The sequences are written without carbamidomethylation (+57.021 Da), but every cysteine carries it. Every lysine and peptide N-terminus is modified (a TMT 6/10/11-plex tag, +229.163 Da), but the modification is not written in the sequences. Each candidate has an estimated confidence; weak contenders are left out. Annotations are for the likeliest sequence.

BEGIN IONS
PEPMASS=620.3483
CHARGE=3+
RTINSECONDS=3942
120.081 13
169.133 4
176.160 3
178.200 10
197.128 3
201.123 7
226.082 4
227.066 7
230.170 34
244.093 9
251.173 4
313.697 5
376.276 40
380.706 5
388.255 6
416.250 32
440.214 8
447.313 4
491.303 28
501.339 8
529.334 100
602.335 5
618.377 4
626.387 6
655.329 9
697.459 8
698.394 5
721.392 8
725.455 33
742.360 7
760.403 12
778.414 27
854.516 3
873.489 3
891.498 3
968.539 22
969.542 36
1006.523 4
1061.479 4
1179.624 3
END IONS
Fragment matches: int PV-CO = 169.133, int PV = 197.128, cleaved tag = 230.170, int QD = 244.093, y1 = 376.276, y5-H2O²⁺ = 380.706, a1 = 388.255, b1 = 416.250, int PVQD = 440.214, y2 = 491.303, a2 = 501.339, b2 = 529.334, y3-H2O = 602.335, b3 = 626.387, a4 = 697.459, y4 = 721.392, b4 = 725.455, y5-H2O = 760.403, y5 = 778.414, y6-H2O = 873.489, y6 = 891.498, b6 = 968.539, y7 = 1006.523
Proposed peptide: WLPVQDLGTEDK (prob. 0.99)
Monoisotopic mass: 1858.0242 Da | Bonds covered: 10 of 11 | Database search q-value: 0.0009 | Species: Mus musculus

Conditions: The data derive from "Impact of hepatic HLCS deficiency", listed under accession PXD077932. The sample was taken from Mus musculus. Sample details: run type: fraction series; material: liver; genotype: Hlcs floxed; time: 24 h fasted; tmt mix: eGFP-injected control and iCre-injected Hlcs liver knockout; fraction: 7. The sample was digested using trypsin. Data were collected with HCD fragmentation on Orbitrap Fusion Lumos.